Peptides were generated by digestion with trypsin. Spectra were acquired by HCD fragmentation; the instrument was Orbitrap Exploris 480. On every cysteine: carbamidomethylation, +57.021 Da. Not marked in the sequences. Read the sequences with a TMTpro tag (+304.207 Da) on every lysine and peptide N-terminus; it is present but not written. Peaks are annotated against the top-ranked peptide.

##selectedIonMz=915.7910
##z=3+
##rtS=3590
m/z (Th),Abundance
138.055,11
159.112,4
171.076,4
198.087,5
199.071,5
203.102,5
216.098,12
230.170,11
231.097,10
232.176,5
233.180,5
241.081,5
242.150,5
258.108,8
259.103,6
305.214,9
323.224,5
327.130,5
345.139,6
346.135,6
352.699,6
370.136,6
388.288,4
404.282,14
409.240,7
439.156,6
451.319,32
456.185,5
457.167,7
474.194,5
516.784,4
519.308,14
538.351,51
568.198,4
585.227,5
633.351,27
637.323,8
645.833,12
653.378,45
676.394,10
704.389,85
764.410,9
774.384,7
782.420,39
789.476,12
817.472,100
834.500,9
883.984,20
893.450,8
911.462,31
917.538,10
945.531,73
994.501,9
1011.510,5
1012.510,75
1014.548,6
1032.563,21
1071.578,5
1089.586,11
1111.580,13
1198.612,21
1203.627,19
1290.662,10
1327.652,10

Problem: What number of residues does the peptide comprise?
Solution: Number of residues: 20.

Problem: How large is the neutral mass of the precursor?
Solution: First m/z − 1.00728, then × 3: 2744.351 Da.

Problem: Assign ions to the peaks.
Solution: 451.319 (y1); 538.351 (y2); 653.378 (y3); 782.420 (y4); 911.462 (y5); 1012.510 (y6); 1111.580 (y7); 1198.612 (y8); 1327.652 (y9); 404.282 (b1); 519.308 (b2); 633.351 (b3); 704.389 (b4); 817.472 (b5); 945.531 (b6); 1032.563 (b7); 1089.586 (b8); 1203.627 (b9); 1290.662 (b10); 764.410 (y4-H2O); 893.450 (y5-H2O); 994.501 (y6-H2O); 1014.548 (b7-H2O); 1071.578 (b8-H2O); 676.394 (a4); 789.476 (a5); 917.538 (a6); 198.087 (int(QS-H2O)); 203.102 (int(TE-CO)); 216.098 (int(QS)); 231.097 (int(TE)); 242.150 (int(LQ)); 258.108 (int(QE)); 259.103 (int(SGN)); 327.130 (int(SQE-H2O)); 345.139 (int(SQE)); 346.135 (int(SGNS)); 305.214 (intact tag)

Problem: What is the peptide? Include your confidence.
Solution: VDNALQSGNSQESVTEQ[Deamidated]DSK
Match probability: 0.99
Competing matches: none

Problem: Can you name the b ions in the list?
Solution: b1, b2, b3, b4, b5, b6, b7, b8, b9 and b10.

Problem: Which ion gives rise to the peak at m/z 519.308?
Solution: The signal at m/z 519.308 corresponds to b2, namely the first 2 residues (VD), charge 1+.